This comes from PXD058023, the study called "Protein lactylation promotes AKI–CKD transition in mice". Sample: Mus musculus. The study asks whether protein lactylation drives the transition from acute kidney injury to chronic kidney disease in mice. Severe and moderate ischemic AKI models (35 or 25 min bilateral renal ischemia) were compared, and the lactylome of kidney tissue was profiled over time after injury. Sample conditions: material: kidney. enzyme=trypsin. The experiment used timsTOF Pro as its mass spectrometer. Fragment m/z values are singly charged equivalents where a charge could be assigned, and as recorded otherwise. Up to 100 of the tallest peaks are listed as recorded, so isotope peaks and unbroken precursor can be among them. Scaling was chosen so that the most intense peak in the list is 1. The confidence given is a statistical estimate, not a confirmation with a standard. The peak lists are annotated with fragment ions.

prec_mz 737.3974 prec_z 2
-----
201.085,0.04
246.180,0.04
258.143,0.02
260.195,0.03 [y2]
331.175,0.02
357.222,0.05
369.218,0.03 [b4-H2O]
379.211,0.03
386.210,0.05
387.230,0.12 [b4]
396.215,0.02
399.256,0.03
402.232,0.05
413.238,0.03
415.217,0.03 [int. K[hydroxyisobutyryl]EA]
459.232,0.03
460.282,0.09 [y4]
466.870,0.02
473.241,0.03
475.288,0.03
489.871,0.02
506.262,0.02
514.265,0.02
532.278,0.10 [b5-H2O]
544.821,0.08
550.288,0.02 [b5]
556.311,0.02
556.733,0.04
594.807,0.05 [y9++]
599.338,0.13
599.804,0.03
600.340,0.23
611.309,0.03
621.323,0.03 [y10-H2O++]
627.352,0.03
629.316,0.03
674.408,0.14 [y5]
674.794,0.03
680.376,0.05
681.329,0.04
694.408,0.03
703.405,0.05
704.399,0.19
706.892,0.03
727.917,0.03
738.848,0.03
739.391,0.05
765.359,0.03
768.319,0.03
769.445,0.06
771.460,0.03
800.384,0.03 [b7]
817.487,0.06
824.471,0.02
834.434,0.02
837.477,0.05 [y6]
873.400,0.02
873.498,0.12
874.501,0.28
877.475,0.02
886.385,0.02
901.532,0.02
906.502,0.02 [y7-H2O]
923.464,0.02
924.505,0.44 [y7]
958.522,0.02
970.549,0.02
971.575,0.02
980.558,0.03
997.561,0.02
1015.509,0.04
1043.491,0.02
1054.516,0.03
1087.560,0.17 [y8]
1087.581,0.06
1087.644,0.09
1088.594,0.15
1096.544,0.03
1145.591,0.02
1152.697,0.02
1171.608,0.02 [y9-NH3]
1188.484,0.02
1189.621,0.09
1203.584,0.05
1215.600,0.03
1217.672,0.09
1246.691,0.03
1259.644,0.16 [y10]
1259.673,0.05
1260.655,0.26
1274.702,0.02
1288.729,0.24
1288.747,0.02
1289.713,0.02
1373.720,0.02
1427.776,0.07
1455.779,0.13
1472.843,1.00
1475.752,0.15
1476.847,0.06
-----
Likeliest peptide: TLATYSYK[hydroxyisobutyryl]EALK (90%)
Modifications: hydroxyisobutyrylation on K8
Precursor mass error: +2.7 ppm
Intensity explained: 22%
Protein: Cell division cycle protein 16 homolog (Cdc16, Q8R349)
Location: 147-158
Species: Mus musculus